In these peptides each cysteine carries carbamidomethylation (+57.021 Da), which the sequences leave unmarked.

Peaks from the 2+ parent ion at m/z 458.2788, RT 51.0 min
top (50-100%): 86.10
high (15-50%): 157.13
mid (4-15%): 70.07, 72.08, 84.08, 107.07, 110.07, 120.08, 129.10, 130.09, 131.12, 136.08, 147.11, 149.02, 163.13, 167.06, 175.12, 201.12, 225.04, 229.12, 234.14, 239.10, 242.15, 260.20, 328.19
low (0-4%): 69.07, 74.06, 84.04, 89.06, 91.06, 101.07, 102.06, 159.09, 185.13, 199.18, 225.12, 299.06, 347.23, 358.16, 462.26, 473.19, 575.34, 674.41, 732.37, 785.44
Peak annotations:
* 147.11 = y1
* 234.14 = y2
* 347.23 = y3
* 462.26 = y4
* 575.34 = y5
* 674.41 = y6
* 242.15 = b2
* 129.10 = y1-18
* 130.09 = y1-17
* 785.44 = y7-17
* 225.12 = b2-17
* 201.12 = IS internal
* 229.12 = LD internal
* 328.19 = VLD internal
* 72.08 = imm V
* 84.04 = imm Q-17
* 84.08 = imm K-17
* 86.10 = imm L/I
* 101.07 = imm Q
Candidates:
1) LQVLDISK: firm
Modifications: none; Molecular formula: C41H74N10O13; Monoisotopic mass: 914.5437 Da; Observed mass: 914.543 Da; Order taken from the database: L1-Q2

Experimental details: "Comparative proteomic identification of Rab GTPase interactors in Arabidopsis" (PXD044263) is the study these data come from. This sample is of Arabidopsis thaliana origin. The sample: strain: Col-0; material: roots; treatment: naphthyl acetic acid; dose: 5 µM; time: 3 days after treatment (17 days growth); medium: 0.3x Murashige and Skoog, 1% sucrose, liquid; extract: anti-GFP co-immunoprecipitation of crosslinked microsomes. The protease here was trypsin. The data come from Q Exactive.